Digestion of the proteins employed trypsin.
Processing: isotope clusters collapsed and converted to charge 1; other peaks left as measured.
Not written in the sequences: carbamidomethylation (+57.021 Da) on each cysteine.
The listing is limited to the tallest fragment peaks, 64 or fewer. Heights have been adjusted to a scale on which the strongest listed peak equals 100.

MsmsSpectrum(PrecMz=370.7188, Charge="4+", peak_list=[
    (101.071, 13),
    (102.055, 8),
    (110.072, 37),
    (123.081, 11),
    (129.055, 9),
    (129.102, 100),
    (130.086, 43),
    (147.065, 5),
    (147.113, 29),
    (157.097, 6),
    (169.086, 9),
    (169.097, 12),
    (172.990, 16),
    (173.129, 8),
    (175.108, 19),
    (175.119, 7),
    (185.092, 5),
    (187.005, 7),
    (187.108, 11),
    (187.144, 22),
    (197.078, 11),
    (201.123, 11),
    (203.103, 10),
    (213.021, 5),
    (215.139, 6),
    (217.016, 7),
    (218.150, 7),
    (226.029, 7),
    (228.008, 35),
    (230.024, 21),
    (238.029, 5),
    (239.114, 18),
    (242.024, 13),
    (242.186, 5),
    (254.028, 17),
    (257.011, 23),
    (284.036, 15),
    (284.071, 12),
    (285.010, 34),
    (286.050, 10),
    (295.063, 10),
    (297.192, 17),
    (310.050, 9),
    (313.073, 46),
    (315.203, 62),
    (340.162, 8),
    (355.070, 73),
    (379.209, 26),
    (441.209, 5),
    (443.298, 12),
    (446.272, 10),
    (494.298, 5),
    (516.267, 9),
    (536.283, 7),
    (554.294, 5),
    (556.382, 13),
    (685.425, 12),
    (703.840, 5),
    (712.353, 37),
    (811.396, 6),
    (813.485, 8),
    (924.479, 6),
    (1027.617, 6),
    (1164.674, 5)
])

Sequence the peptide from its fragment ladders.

The uncharged mass of the precursor at m/z 370.7188 (4+) is 1478.846 Da.

y ladder as read from the C-terminus, with water plus a proton (19.018) as the base:
y1 147.113: +128.095 = K
y2 218.150: +71.037 = A
y3 315.203: +97.053 = P
y4 443.298: +128.095 = K
y5 556.382: +113.084 = L/I
y6 685.425: +129.043 = E
y7 813.485: +128.060 = Q
y9 1027.617: +214.132 = a gap that fits L/I + T (order open)
y10 1164.674: +137.057 = H
Subtracting the last y ion from MH+: 315.18 = residues not identified by this step

b ladder, starting at 1.007 for a proton, read from the N-terminus:
b2 215.139: +214.132 = a gap that fits L/I + T (order open)
b ion 554.294: +339.155 = residues not identified by this step
b ion 924.479: +370.185 = residues not identified by this step

The complement of y 1164.674 lies 101.05 from b 215.139: T
The complement of y 1027.617 lies 101.05 from b 554.294: T
The complement of y 813.485 lies 113.08 from b 554.294: L/I

That gives [214.132]THTLQELKPAK; these steps do not settle the rest. Each L may be isoleucine.

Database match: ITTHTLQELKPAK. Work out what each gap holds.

214.132: IT, 214.132 by calculation
Whole peptide: calculated 1478.846 Da, measured 1478.846.

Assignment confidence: 0.99
Peak assignments: 101.071 Imm-Q, 102.055 Imm-E, 110.072 Imm-H, 129.102 y_1-H2O, 130.086 y_1-NH3, 147.113 y_1, 187.144 a_2, 201.123 y_2-NH3, 215.139 b_2, 218.150 y_2, 297.192 y_3-H2O, 315.203 y_3, 340.162 int. TTH, 441.209 int. TTHT, 443.298 y_4, 536.283 b_5-H2O, 554.294 b_5, 556.382 y_5, 685.425 y_6, 813.485 y_7, 924.479 b_8, 1027.617 y_9, 1164.674 y_10